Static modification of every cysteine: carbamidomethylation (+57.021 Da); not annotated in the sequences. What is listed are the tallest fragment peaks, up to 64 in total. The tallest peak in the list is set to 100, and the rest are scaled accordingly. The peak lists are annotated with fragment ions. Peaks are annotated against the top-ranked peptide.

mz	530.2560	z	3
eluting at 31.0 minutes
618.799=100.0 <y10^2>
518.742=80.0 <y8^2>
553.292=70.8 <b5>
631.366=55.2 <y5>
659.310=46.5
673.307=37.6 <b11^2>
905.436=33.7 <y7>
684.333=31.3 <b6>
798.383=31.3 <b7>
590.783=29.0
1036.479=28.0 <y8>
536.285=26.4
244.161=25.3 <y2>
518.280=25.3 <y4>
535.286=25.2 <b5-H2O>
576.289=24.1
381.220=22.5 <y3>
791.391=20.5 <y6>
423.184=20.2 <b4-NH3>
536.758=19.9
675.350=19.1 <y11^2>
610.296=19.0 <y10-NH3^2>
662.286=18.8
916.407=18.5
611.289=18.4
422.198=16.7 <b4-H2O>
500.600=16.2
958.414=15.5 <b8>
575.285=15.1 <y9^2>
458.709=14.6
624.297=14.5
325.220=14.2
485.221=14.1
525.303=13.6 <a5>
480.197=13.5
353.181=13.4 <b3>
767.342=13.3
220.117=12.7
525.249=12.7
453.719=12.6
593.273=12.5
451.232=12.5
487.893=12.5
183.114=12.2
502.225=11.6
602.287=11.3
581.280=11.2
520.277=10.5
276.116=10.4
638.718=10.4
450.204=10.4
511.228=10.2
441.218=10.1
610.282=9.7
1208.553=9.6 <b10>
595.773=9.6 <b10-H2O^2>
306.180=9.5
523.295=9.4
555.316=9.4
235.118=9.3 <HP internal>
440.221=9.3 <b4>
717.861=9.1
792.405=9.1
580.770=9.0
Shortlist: {"QE[-18.0106]ISIMNCLHHPK": 0.85, "something unlisted": 0.15}
Modifications: dehydration on E2 | Molecular formula: C68H109N21O19S2 | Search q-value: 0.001 | Protein: Myosin light chain kinase, smooth muscle (MYLK, Q15746) | Measured neutral mass: 1587.746 Da

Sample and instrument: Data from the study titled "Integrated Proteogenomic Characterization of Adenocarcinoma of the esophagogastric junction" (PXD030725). organism=Homo sapiens. Digestion: trypsin. Mass spectrometer: autoflex.